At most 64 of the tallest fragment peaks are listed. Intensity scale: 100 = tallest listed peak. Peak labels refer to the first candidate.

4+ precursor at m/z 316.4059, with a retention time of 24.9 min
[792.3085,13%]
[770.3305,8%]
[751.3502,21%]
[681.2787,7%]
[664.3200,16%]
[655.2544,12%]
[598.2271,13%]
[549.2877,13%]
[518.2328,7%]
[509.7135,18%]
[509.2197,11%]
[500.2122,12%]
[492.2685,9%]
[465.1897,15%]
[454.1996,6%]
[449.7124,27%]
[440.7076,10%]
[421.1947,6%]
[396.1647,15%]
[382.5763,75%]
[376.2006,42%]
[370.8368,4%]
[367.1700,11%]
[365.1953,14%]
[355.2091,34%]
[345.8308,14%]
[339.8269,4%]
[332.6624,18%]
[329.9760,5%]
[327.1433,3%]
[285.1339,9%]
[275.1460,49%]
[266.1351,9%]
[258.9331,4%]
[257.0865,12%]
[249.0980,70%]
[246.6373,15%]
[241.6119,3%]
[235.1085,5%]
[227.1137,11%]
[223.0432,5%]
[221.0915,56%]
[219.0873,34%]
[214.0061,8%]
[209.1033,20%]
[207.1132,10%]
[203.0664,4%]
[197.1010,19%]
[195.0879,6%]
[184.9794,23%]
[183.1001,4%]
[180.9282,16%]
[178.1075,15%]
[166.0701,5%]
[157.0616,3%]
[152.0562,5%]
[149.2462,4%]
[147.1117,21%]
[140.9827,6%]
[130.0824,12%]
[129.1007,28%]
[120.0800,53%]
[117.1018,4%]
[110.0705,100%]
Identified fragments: y1 = 147.1117 | y3 = 355.2091 | y3 2+ = 178.1075 | y4 = 492.2685 | y4 2+ = 246.6373 | y5 = 549.2877 | y5 2+ = 275.1460 | y6 = 664.3200 | y6 2+ = 332.6624 | y7 = 751.3502 | y8 2+ = 449.7124 | y9 3+ = 345.8308 | b3 = 365.1953 | b3 2+ = 183.1001 | y1-H2O = 129.1007 | y7-H2O 2+ = 367.1700 | y8-H2O 2+ = 440.7076 | GH internal = 195.0879 | SN[Deamidated] internal = 203.0664 | FS-CO internal = 207.1132 | HA internal = 209.1033 | FS internal = 235.1085 | HF internal = 285.1339 | immonium H = 110.0705 | immonium F = 120.0800
First choice: VQHFSN[Deamidated]GHHAK (0.99)
Mods: deamidation on N6; Chemical formula: C55H79N19O16; Monoisotopic mass: 1261.5952 Da; Mass error: -0.6 ppm; Intensity explained: 47%; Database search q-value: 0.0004; Species: Heligmosomoides polygyrus; Precursor neutral mass: 1261.594 Da; Residues whose order the peaks leave open: V1-Q2, H9-A10

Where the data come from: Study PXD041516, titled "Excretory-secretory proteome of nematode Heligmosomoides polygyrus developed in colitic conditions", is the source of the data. Species sampled: Heligmosomoides polygyrus bakeri. Sample conditions: material: excretory-secretory products; time: L4 stage (6 days post infection). The proteins were cleaved with trypsin. Acquisition instrument: LTQ Orbitrap Elite.